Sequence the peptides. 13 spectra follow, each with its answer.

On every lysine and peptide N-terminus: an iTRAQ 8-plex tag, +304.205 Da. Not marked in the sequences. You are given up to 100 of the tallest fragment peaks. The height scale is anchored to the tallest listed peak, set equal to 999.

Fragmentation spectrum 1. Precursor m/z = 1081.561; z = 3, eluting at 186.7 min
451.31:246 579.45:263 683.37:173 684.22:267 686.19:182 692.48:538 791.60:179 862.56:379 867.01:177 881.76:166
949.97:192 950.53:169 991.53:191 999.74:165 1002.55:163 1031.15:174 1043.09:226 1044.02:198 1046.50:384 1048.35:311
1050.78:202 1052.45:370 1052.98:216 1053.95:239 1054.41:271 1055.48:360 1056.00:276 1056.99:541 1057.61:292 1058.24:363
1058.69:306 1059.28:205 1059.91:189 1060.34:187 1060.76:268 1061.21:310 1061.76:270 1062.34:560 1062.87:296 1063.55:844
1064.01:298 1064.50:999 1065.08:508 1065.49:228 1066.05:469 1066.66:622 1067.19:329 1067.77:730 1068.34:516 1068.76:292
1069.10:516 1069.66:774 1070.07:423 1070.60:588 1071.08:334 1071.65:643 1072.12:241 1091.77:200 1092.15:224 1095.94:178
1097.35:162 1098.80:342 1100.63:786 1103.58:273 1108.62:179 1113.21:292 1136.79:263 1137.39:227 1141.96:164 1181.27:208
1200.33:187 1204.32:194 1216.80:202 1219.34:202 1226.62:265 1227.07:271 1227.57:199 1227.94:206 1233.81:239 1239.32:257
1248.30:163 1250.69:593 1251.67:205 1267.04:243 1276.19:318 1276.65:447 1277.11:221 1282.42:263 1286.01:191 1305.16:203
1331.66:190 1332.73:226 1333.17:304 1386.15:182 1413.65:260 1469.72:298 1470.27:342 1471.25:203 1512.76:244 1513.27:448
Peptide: ASDSPIDLFYGDFFGDISEAVIQK (90%)
PTMs: only the fixed ones
Monoisotopic mass: 3241.6644 Da
Matched intensity: 13%
Protein match: Guanine deaminase (GDA, Q9Y2T3)
Location: 404-427
Annotation: 451.31 (y1), 579.45 (y2), 692.48 (y3), 791.60 (y4), 862.56 (y5), 867.01 (b13++), 991.53 (y6), 1103.58 (b8), 1226.62 (b20++), 1250.69 (b9), 1251.67 (b9 isotope), 1276.19 (b21++), 1332.73 (b22++), 1413.65 (b10)

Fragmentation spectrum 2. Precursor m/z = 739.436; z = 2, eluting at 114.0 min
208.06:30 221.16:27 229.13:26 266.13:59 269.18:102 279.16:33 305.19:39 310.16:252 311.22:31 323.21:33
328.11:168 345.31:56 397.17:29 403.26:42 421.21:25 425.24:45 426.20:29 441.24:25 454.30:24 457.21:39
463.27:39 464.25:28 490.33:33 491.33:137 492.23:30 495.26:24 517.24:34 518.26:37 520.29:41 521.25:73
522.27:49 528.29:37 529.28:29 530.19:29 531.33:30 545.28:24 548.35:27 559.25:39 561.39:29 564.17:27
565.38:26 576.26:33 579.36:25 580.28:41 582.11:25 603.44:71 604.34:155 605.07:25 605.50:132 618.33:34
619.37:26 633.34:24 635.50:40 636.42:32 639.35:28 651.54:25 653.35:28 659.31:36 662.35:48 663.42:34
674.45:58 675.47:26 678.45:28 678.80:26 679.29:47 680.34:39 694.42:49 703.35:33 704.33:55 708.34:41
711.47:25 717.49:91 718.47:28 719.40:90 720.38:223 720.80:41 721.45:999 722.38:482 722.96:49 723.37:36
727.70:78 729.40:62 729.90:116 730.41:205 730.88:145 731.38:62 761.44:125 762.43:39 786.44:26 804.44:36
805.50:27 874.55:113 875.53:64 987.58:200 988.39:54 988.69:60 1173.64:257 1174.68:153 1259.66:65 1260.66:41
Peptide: WLLSPSTTLR (95%)
PTMs: only the fixed ones
Monoisotopic mass: 1476.8607 Da
Matched intensity: 26%
Protein match: Protein-arginine deiminase type-2 (PADI2, Q9Y2J8)
Location: 69-78
Annotation: 463.27 (a1), 490.33 (y4), 491.33 (b1), 492.23 (b1 isotope), 604.34 (b2), 674.45 (y6), 675.47 (y6 isotope), 717.49 (b3), 718.47 (b3 isotope), 730.41 (prec-H2O++), 761.44 (y7), 762.43 (y7 isotope), 786.44 (b4-H2O), 804.44 (b4), 874.55 (y8), 875.53 (y8 isotope), 987.58 (y9), 988.39 (y9 isotope), 1173.64 (b8-NH3), 1174.68 (b8-NH3 isotope)

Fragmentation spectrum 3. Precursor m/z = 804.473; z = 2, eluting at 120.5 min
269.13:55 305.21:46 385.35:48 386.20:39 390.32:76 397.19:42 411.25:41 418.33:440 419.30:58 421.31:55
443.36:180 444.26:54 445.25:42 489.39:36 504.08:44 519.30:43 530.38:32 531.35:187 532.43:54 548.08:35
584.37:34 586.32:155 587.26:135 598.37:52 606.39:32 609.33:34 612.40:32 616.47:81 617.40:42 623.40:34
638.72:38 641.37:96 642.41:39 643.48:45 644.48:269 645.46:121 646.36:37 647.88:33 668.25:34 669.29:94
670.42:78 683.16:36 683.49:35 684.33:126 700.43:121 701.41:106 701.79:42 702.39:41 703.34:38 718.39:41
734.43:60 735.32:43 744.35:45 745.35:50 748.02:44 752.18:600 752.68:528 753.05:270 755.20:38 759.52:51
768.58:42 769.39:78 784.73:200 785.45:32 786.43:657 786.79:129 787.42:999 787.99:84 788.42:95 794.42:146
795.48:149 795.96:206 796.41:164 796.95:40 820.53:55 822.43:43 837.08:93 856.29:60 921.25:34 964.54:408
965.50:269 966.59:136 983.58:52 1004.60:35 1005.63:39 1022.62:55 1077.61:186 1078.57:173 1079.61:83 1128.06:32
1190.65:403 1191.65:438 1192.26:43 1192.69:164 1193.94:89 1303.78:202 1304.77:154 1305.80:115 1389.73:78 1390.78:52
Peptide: ILIGSSFPLSGGR (99%)
PTMs: only the fixed ones
Monoisotopic mass: 1606.9349 Da
Matched intensity: 26%
Protein match: Protein-arginine deiminase type-2 (PADI2, Q9Y2J8)
Location: 429-441
Annotation: 390.32 (a1), 418.33 (b1), 419.30 (b1 isotope), 489.39 (y5), 531.35 (b2), 532.43 (b2 isotope), 586.32 (y6), 616.47 (a3), 644.48 (b3), 645.46 (b3 isotope), 683.49 (b4-H2O), 795.48 (prec-H2O++), 820.53 (y8), 964.54 (y10), 965.50 (y10 isotope), 1004.60 (b7-H2O), 1022.62 (b7), 1077.61 (y11), 1190.65 (y12)

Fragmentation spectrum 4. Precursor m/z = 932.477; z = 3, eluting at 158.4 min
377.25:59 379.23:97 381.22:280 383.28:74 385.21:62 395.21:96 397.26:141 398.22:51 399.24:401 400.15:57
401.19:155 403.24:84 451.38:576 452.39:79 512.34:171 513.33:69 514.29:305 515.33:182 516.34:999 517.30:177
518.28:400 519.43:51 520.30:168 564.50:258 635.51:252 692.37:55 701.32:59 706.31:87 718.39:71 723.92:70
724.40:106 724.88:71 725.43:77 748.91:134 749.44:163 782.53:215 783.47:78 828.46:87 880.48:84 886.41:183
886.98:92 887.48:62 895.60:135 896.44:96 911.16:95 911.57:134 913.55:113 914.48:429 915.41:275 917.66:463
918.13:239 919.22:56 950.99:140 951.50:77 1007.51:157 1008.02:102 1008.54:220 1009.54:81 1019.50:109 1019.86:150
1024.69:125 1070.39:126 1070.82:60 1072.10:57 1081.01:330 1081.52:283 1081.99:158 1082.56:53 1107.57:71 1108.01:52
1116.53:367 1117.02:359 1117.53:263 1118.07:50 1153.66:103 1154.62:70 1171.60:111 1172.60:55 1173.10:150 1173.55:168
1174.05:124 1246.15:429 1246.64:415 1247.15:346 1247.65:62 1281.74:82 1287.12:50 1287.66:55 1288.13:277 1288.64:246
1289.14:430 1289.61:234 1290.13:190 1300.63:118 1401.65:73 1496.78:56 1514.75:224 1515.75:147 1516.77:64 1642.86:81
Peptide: SDLEMQYETLQEELM[Oxidation]ALK (99%)
PTMs: oxidation on M15
Monoisotopic mass: 2794.4230 Da
Matched intensity: 31%
Protein match: Keratin, type I cytoskeletal 9 (KRT9, P35527)
Location: 272-289
Annotation: 451.38 (y1), 452.39 (y1 isotope), 564.50 (y2), 635.51 (y3), 692.37 (b9-H2O++), 701.32 (b9++), 748.91 (y10++ or b10-H2O++), 749.44 (b4), 782.53 (y4), 783.47 (y4 isotope), 880.48 (b5), 886.41 (b12++), 895.60 (y5), 896.44 (y5 isotope), 950.99 (b13++), 1007.51 (b14++ or y6-NH3), 1008.54 (b6), 1009.54 (b6 isotope), 1024.69 (y6), 1072.10 (b15-H2O++), 1081.01 (b15++), 1107.57 (b16-H2O++), 1116.53 (b16++), 1153.66 (y7), 1171.60 (b7), 1172.60 (b7 isotope), 1173.55 (b17++), 1281.74 (y8), 1300.63 (b8), 1401.65 (b9), 1496.78 (b10-H2O), 1514.75 (b10), 1515.75 (b10 isotope), 1642.86 (b11)

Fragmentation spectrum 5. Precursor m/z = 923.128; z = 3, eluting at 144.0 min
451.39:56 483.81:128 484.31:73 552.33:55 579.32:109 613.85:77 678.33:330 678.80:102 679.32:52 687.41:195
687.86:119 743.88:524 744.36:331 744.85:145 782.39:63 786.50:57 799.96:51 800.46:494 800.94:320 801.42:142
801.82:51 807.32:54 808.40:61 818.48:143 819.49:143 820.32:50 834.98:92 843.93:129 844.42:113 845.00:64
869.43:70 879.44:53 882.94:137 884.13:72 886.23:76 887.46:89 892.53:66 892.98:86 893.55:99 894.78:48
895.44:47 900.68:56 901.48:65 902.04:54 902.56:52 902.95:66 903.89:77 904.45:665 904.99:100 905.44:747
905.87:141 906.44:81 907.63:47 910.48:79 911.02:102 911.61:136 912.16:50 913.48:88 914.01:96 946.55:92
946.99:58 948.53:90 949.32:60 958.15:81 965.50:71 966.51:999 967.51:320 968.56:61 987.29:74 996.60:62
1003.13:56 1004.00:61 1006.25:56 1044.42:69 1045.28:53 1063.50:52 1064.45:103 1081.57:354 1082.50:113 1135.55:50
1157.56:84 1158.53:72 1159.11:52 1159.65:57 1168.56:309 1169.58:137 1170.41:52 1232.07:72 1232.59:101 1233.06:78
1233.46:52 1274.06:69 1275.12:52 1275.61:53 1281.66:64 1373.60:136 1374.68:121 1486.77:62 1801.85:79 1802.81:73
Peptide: GYFNEELSEILSDPSDDTK (99%)
PTMs: only the fixed ones
Monoisotopic mass: 2766.3697 Da
Matched intensity: 46%
Protein match: Desmoplakin (DSP, P15924)
Location: 2395-2413
Annotation: 451.39 (y1), 483.81 (y6++), 552.33 (y2), 579.32 (b7++), 678.33 (b9-H2O++), 687.41 (b9++), 743.88 (b10++), 782.39 (y4), 786.50 (b4), 800.46 (b11++), 834.98 (b12-H2O++), 843.93 (b12++), 869.43 (y5), 887.46 (a5), 901.48 (b13++), 948.53 (y6-H2O), 966.51 (y6), 967.51 (y6 isotope), 1044.42 (b6), 1045.28 (b6 isotope), 1063.50 (y7-H2O), 1064.45 (y7-NH3), 1081.57 (y7), 1082.50 (y7 isotope), 1157.56 (b7), 1158.53 (b7 isotope), 1159.11 (b18++), 1168.56 (y8), 1169.58 (y8 isotope), 1281.66 (y9), 1373.60 (b9), 1374.68 (b9 isotope), 1486.77 (b10), 1801.85 (b13), 1802.81 (b13 isotope)

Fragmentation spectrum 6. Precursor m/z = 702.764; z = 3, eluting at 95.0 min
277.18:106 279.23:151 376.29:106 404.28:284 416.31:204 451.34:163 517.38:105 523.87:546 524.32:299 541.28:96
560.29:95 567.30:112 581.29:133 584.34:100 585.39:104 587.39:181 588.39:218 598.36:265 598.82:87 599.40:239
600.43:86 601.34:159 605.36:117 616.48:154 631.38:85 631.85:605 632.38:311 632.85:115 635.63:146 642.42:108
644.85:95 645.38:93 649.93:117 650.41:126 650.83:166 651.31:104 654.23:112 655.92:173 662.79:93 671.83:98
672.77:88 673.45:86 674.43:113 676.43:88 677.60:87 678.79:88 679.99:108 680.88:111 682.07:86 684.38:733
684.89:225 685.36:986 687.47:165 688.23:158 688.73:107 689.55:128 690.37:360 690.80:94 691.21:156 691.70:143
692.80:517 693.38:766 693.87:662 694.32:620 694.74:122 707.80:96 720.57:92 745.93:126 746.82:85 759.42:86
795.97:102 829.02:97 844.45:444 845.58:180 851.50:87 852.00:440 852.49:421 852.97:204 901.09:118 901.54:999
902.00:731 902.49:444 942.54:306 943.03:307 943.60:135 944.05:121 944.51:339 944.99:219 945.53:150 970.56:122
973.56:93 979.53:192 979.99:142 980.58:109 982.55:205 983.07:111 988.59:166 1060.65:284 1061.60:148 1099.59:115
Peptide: VLVLDTDYKK (99%)
PTMs: only the fixed ones
Monoisotopic mass: 2105.2864 Da
Matched intensity: 18%
Protein match: Beta-lactoglobulin (LGB, P02754)
Location: 108-117
Annotation: 376.29 (a1), 404.28 (b1), 451.34 (y1), 517.38 (b2), 523.87 (y3++), 588.39 (a3), 616.48 (b3), 631.85 (y5++), 689.55 (y6++), 745.93 (y7++), 844.45 (b5), 845.58 (b5 isotope), 852.00 (y9++), 1060.65 (b7), 1061.60 (b7 isotope)

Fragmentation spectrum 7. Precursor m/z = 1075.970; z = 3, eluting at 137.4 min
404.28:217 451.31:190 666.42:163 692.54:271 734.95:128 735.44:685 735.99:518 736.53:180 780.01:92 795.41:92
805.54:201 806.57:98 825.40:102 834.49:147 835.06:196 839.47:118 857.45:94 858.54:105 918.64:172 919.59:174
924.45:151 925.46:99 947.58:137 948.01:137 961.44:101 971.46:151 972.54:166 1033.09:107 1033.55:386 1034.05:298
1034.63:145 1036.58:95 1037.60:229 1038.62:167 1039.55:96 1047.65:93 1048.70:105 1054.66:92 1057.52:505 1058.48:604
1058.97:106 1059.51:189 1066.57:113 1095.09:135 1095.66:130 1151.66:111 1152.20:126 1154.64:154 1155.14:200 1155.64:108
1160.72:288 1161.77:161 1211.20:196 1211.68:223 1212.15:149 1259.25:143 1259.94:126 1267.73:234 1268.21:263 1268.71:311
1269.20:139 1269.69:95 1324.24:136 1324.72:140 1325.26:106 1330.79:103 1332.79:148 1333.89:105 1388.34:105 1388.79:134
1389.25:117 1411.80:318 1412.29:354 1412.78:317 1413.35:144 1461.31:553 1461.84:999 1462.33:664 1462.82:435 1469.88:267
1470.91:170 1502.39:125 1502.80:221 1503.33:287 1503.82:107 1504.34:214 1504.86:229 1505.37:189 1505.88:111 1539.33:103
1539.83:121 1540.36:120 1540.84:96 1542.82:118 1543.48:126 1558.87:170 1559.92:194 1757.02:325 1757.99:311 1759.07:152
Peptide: VYVEELKPTPEGDLEILLQK (90%)
PTMs: only the fixed ones
Monoisotopic mass: 3224.8676 Da
Matched intensity: 41%
Protein match: Beta-lactoglobulin (LGB, P02754)
Location: 57-76
Annotation: 404.28 (b1), 451.31 (y1), 666.42 (b3), 692.54 (y3), 735.44 (b7++), 780.01 (y11++), 795.41 (b4), 805.54 (y4), 806.57 (y4 isotope), 834.49 (b9++), 918.64 (y5), 924.45 (b5), 925.46 (b5 isotope), 947.58 (b11++), 1033.55 (b13++), 1037.60 (b6), 1038.62 (b6 isotope), 1047.65 (y6), 1095.09 (y14++), 1151.66 (y15++), 1154.64 (b15++), 1160.72 (y7), 1161.77 (y7 isotope), 1211.20 (b16++), 1268.21 (b17++), 1324.72 (b18++), 1332.79 (y9), 1333.89 (y9 isotope), 1388.34 (b19++), 1412.29 (y19++), 1461.84 (y10), 1469.88 (b7), 1470.91 (b7 isotope), 1558.87 (y11), 1559.92 (y11 isotope), 1757.02 (y13), 1757.99 (y13 isotope)

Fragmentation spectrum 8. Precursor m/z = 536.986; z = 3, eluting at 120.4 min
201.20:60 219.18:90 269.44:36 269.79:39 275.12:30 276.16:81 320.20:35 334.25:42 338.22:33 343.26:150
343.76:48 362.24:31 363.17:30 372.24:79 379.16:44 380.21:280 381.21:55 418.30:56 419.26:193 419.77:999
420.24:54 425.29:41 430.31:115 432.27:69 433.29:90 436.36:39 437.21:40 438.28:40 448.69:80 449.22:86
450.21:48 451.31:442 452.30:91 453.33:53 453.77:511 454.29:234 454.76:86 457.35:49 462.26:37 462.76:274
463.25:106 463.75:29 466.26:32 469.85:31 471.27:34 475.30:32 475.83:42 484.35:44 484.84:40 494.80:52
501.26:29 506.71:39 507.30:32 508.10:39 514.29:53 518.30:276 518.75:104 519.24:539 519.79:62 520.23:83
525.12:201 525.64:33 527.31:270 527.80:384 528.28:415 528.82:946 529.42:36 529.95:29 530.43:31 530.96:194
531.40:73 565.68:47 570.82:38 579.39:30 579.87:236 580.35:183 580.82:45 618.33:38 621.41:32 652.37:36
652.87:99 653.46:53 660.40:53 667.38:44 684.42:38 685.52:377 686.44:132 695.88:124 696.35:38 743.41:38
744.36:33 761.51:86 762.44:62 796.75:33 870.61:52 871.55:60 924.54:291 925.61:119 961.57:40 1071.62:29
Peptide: LIETYFSK (90%)
PTMs: only the fixed ones
Monoisotopic mass: 1607.9384 Da
Matched intensity: 27%
Protein match: Myelin proteolipid protein (PLP1, P60201)
Location: 46-53
Annotation: 343.26 (y3++), 418.30 (b1), 433.29 (y1-H2O), 451.31 (y1), 452.30 (y1 isotope), 453.77 (b5-H2O++), 462.76 (b5++), 527.31 (b6-H2O++), 579.87 (b7++), 660.40 (b3), 685.52 (y3), 686.44 (y3 isotope), 761.51 (b4), 924.54 (b5), 925.61 (b5 isotope), 1071.62 (b6)

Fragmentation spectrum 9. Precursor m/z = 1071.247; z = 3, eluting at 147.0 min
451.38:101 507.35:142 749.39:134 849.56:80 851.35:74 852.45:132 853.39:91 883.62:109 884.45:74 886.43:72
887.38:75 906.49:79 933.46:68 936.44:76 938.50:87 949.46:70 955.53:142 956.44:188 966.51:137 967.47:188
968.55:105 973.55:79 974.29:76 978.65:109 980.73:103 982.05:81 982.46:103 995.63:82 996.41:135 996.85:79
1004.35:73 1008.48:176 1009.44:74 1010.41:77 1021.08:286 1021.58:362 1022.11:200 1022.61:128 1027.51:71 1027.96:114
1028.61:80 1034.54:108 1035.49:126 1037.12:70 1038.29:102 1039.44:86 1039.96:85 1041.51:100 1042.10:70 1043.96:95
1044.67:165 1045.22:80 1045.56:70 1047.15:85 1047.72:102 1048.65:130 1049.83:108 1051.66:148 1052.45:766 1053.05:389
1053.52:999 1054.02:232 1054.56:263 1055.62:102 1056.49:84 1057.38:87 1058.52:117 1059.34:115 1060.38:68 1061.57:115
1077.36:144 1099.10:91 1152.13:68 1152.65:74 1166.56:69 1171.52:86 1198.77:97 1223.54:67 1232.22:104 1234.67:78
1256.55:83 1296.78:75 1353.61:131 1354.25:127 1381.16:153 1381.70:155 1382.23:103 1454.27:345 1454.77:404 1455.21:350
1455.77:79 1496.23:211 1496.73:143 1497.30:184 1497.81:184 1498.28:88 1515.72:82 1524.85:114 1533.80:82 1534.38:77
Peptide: SDLEMQYETLQEELMALKK (90%)
PTMs: only the fixed ones
Monoisotopic mass: 3210.7284 Da
Matched intensity: 17%
Protein match: Keratin, type I cytoskeletal 9 (KRT9, P35527)
Location: 272-290
Annotation: 451.38 (y1), 507.35 (b2), 749.39 (b4), 849.56 (y9++), 883.62 (y2), 884.45 (y2 isotope), 886.43 (b12++), 956.44 (y11++), 978.65 (y3-H2O), 1008.48 (b6), 1009.44 (b6 isotope), 1021.58 (y12++), 1166.56 (y14++), 1171.52 (b7), 1198.77 (y5), 1232.22 (y15++), 1296.78 (y16++), 1353.61 (y17++), 1381.16 (b18++)

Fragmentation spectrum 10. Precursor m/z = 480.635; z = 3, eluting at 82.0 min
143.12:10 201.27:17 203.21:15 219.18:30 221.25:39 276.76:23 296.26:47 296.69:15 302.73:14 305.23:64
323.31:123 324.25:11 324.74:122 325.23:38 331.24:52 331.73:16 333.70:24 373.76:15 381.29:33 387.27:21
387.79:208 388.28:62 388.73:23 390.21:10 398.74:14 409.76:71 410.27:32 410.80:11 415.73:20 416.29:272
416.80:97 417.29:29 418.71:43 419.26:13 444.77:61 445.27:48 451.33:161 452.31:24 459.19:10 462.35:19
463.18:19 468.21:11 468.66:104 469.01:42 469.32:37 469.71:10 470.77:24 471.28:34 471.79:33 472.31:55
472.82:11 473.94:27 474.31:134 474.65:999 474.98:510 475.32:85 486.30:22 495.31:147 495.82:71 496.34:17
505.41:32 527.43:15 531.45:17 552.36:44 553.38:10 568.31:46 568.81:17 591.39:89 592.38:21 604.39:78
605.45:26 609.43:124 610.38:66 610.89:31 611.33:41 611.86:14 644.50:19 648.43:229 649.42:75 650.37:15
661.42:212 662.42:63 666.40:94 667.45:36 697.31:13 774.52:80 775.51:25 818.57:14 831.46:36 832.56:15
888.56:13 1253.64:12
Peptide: SLVGLGGTK (99%)
PTMs: only the fixed ones
Monoisotopic mass: 1438.8969 Da
Matched intensity: 62%
Protein match: Keratin, type II cytoskeletal 2 epidermal (KRT2, P35908)
Location: 62-70
Annotation: 276.76 (y2++), 305.23 (y3++), 324.74 (y4-H2O++), 331.24 (b4++), 333.70 (y4++), 381.29 (y5-H2O++), 387.79 (b5++), 409.76 (y6-H2O++), 416.29 (b6++), 418.71 (y6++), 444.77 (b7++), 451.33 (y1), 452.31 (y1 isotope), 468.66 (y7++), 474.65 (prec-H2O+++), 486.30 (b8-H2O++), 495.31 (b8++), 505.41 (b2), 552.36 (y2), 553.38 (y2 isotope), 591.39 (y3-H2O), 604.39 (b3), 605.45 (b3 isotope), 609.43 (y3), 610.38 (y3 isotope), 648.43 (y4-H2O), 661.42 (b4), 662.42 (b4 isotope), 666.40 (y4), 667.45 (y4 isotope), 774.52 (b5), 775.51 (b5 isotope), 831.46 (b6), 832.56 (b6 isotope), 888.56 (b7)

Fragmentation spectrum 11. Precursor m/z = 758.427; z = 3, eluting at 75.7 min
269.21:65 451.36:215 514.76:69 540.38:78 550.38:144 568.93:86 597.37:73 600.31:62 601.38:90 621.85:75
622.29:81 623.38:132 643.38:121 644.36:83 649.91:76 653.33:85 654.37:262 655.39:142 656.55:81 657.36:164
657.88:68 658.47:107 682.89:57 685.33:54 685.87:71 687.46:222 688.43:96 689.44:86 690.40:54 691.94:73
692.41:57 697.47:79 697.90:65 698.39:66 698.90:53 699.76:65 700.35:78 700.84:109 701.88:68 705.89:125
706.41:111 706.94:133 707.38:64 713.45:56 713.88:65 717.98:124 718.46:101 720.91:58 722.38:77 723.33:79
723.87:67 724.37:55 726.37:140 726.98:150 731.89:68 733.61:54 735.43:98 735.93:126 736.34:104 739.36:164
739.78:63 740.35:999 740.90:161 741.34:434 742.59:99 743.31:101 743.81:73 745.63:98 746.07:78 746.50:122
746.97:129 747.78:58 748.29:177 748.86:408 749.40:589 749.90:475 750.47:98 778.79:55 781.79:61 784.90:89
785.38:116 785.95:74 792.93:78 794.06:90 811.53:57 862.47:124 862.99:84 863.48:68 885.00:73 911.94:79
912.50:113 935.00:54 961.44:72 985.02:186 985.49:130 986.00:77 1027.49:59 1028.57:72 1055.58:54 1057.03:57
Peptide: TVAIHSDVDASSVHVK (90%)
PTMs: only the fixed ones
Monoisotopic mass: 2272.2637 Da
Matched intensity: 13%
Protein match: Propionyl-CoA carboxylase alpha chain, mitochondrial (PCCA, P05165)
Location: 89-104
Annotation: 451.36 (y1), 550.38 (y2), 623.38 (y9++ or y15+++), 657.36 (b10++), 687.46 (y3), 688.43 (y3 isotope), 700.84 (b11++), 792.93 (y12++), 794.06 (b13++), 862.47 (b14++), 885.00 (y14++), 1028.57 (b7)

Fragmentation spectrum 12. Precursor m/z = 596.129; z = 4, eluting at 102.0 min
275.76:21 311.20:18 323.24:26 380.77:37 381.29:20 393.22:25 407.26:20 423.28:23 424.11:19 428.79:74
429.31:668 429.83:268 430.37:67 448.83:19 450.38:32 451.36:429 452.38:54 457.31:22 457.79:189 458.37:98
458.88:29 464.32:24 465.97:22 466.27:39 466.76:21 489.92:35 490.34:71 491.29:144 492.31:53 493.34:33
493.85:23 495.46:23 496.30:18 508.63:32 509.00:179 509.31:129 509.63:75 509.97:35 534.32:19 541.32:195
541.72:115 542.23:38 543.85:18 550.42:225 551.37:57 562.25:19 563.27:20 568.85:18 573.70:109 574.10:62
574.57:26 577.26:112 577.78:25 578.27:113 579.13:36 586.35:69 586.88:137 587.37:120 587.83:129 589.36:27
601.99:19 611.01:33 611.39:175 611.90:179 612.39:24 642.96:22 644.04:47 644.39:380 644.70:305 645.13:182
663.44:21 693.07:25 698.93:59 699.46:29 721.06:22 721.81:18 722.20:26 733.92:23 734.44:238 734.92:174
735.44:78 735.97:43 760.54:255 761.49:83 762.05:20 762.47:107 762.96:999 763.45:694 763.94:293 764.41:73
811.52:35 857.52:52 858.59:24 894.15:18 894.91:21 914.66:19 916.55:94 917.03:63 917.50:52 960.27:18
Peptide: KQGTIFLAGPPLVK (99%)
PTMs: only the fixed ones
Monoisotopic mass: 2380.4974 Da
Matched intensity: 34%
Protein match: Methylcrotonoyl-CoA carboxylase beta chain, mitochondrial (MCCC2, Q9HCC0)
Location: 235-248
Annotation: 429.31 (y5++), 451.36 (y1), 452.38 (y1 isotope), 457.79 (y6++), 550.42 (y2), 551.37 (y2 isotope), 663.44 (y3), 734.44 (b8++), 760.54 (y4), 761.49 (y4 isotope), 762.96 (b9++), 857.52 (y5), 858.59 (y5 isotope), 916.55 (b12++)

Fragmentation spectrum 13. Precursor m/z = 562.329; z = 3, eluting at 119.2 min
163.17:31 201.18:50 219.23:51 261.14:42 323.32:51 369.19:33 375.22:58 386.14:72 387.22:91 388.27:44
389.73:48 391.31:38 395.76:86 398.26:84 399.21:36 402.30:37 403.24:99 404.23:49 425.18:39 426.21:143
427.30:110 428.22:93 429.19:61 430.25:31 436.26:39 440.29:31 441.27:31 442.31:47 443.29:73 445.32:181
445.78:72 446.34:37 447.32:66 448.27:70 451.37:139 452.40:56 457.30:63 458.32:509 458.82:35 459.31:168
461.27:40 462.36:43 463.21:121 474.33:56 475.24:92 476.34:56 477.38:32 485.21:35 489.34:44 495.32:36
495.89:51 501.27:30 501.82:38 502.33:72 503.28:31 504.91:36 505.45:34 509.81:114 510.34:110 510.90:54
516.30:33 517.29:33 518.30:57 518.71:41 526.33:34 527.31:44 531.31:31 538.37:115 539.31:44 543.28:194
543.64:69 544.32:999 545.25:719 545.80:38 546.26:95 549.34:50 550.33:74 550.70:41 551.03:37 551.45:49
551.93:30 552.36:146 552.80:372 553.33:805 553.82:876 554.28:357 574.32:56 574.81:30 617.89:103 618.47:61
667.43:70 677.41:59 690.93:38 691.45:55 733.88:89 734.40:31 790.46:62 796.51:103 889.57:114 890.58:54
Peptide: MLQLVEESK (90%)
PTMs: only the fixed ones
Monoisotopic mass: 1683.9691 Da
Matched intensity: 13%
Protein match: Synaptosomal-associated protein 25 (SNAP25, P60880)
Location: 32-40
Annotation: 395.76 (b4++), 445.32 (b5++), 451.37 (y1), 452.40 (y1 isotope), 509.81 (b6++), 538.37 (y2), 539.31 (y2 isotope), 549.34 (b2), 617.89 (b8++), 667.43 (y3), 677.41 (b3), 790.46 (b4), 796.51 (y4), 889.57 (b5), 890.58 (b5 isotope)

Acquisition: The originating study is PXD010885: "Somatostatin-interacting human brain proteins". The sample comes from Homo sapiens. Cleaved with trypsin. Mass spectrometer Orbitrap Fusion ETD, fragmentation CID. The fragment scans are low resolution (about ±0.5 m/z).